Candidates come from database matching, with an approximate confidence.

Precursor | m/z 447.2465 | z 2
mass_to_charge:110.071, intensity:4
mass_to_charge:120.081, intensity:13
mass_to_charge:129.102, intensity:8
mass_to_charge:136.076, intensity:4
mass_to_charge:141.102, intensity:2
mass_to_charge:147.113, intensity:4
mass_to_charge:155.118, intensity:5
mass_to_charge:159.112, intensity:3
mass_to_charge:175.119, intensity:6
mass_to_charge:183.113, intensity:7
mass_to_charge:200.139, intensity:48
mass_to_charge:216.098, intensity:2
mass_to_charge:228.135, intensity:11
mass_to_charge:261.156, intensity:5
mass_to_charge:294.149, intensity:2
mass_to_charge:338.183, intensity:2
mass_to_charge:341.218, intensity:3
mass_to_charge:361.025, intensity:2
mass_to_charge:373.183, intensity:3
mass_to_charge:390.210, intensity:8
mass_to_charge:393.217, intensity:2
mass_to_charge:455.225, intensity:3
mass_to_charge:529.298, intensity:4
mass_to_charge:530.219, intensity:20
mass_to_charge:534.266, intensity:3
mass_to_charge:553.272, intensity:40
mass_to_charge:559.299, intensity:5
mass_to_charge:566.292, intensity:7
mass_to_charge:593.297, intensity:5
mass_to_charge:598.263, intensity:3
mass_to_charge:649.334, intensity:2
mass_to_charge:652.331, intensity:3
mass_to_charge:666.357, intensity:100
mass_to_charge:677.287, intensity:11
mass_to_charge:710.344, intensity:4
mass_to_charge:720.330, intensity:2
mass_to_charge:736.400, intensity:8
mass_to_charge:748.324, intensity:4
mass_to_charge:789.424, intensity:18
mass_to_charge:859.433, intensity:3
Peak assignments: 175.119 is y1; 390.210 is y3; 553.272 is y4; 666.357 is y5; 228.135 is b2; 341.218 is b3; 373.183 is y3-NH3; 649.334 is y5-NH3; 200.139 is a2; 216.098 is SQ internal; 136.076 is immonium Y
Putative peptide: NILYSQR
Estimated probability: 95%
Theoretical neutral mass: 892.4767 Da
Bonds covered: 4 of 6
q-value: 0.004
Cleavage: one end was not made by the enzyme
Order not shown by the fragments: N1-I2, S5-Q6

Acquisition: Cleaved with trypsin. Measurements were performed with Orbitrap Exploris 480 as the instrument.